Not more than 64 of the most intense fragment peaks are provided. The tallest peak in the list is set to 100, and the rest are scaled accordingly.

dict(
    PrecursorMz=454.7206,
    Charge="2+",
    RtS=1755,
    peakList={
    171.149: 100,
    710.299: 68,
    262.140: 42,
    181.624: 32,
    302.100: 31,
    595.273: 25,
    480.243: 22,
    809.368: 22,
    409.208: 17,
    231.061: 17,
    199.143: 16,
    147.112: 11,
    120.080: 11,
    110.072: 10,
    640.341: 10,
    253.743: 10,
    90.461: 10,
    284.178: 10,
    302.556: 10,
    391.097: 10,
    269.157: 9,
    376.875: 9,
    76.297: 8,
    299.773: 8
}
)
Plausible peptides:
1) VVDDAFDK [0.99]
Mods: none
Chemical formula: C40H61N9O15
Calculated mass: 907.4287 Da
Share of listed intensity explained: 74%
Bond coverage: 7 of 7
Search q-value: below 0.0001
Measured neutral mass: 907.427 Da
Order not fixed by the main ion series: none
Ion assignments: 120.080 imm(F) | 147.112 y1 | 171.149 a2 | 199.143 b2 | 231.061 internal DD | 262.140 y2 | 302.100 internal DDA | 409.208 y3 | 480.243 y4 | 595.273 y5 | 710.299 y6 | 809.368 y7

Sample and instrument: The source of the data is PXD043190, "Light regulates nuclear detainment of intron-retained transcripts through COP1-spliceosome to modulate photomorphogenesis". Sample: Arabidopsis thaliana. The sample: genotype: DCS2 overexpression (YFP tag); treatment: immunoprecipitation bait DCS2 (YFP tag). The proteins were cleaved with trypsin. Spectra were recorded on Orbitrap Fusion using HCD fragmentation.